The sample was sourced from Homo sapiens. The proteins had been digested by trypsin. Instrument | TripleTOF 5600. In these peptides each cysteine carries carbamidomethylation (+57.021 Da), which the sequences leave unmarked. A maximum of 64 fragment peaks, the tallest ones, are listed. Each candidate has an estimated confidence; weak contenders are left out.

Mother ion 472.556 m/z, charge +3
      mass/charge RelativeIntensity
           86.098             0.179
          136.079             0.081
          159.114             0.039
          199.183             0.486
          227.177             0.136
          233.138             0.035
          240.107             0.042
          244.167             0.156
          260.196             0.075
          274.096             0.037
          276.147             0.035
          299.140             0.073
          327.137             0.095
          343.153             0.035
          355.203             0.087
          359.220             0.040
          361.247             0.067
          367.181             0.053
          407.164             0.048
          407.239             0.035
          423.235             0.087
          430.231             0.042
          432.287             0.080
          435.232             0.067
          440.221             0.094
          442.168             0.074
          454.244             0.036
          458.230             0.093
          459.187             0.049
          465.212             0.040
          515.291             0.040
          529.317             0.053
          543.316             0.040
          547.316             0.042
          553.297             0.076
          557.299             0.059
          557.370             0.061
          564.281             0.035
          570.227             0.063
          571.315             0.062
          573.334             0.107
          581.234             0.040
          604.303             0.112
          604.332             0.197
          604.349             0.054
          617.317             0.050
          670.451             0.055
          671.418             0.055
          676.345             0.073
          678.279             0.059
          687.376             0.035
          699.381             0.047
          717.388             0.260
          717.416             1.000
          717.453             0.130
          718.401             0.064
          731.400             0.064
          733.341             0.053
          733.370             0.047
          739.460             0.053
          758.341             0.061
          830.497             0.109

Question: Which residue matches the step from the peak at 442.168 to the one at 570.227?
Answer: Gap 128.059: glutamine (Q), residue mass 128.059.

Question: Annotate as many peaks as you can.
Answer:
  244.167 y2 +PK
  573.334 y5 +SIE
  733.341 y6 +C
  367.181 y6^2+
  327.137 b2 +YY
  442.168 b3 +D
  570.227 b4 +Q
  355.203 y3-18
  299.140 a2
  86.098 Imm-L/I
  136.079 Imm-Y

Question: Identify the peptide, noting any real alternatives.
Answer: YYDQICSIEPK (confident)

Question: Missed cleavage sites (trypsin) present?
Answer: Count: 0.

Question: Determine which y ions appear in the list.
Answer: y2, y5 and y6.